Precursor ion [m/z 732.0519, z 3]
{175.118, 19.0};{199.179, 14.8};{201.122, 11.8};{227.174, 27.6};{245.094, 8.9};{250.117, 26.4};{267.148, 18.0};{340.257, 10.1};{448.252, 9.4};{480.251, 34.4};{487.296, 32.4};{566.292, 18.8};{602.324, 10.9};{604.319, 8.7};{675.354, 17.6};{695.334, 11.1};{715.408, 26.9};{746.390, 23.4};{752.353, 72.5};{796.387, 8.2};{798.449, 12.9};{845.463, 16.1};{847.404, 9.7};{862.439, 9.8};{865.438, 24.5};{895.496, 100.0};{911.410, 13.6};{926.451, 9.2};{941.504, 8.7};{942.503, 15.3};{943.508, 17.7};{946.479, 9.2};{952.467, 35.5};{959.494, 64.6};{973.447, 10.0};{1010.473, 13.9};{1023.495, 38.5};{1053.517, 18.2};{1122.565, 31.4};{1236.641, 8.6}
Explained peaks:
895.496 → y8-CH4SO
959.494 → y8
1023.495 → b10
952.467 → b9
480.251 → y8 2+
487.296 → y4
1122.565 → b11
715.408 → y6
250.117 → a2
175.118 → y1
798.449 → y7-CH4SO
602.324 → y5
862.439 → y7
448.252 → y8-CH4SO 2+
946.479 → b18 2+
604.319 → PIGHQA internal
Peptide matches:
* NYPIGHQAAAVIPM(+15.99)LDLAQR (near certain, 99%)
Chemical formula: C97H156N28O28S | Monoisotopic mass: 2193.1365 Da | Bonds covered: 10 of 19 | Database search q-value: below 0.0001 | Protein match: NDUFV2 (MEDL_39194, A0A8S3T3R2) | Location: 63-82 | Organism: Mytilus edulis | Stretches of unproven order: N1-A9, L17-A18

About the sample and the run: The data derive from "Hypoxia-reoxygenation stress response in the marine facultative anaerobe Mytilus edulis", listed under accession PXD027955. The biological material was derived from Mytilus edulis. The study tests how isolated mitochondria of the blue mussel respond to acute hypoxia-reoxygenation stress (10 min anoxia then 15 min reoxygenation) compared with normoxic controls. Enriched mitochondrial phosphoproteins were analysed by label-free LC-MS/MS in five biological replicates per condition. Sample details: material: digestive gland mitochondria; extract: phosphoprotein enrichment; treatment: normoxic control. For digestion, trypsin was used. Acquisition instrument: Q Exactive.